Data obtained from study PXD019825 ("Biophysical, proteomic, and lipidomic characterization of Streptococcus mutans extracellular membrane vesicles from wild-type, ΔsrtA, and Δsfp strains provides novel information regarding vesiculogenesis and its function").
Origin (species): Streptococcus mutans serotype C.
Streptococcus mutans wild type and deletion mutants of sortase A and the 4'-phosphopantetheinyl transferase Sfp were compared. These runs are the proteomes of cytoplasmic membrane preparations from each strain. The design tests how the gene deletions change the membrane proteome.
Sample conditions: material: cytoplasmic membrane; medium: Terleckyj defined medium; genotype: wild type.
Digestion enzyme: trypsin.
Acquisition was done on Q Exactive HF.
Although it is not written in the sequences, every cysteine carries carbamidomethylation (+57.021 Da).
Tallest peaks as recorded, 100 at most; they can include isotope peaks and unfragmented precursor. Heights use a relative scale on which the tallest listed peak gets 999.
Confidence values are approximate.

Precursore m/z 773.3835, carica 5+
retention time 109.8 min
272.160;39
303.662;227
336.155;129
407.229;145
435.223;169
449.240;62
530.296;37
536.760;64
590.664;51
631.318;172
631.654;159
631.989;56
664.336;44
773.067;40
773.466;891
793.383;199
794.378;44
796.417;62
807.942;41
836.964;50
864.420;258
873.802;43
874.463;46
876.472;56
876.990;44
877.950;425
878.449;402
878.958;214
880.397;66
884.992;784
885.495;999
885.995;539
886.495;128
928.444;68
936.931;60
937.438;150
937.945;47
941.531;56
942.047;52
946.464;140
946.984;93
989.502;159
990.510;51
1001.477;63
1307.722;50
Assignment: RLAYEIQDFREGLYHVINVETEDAHALNEFDR (confidence 90%)
Modifications: none
Chemical formula: C171H256N48O55
Error: +2.6 ppm
Explained intensity: 34%
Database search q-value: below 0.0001
From protein: Small ribosomal subunit protein bS6 (rpsF, Q8DSD7)
Position in protein: 47-78
Protein's organism: Streptococcus mutans
Interpreted peaks: 536.760 y9++, 631.318 b15+++, 631.654 b15+++ M+1, 631.989 b15+++ M+2, 664.336 b16+++, 793.383 y6, 796.417 b13++, 864.420 y7, 877.950 b14++, 878.449 b14++ M+1, 878.958 b14++ M+2, 880.397 y15++, 936.931 y16++, 946.464 b15++, 989.502 b8, 990.510 b8 M+1, 1001.477 y8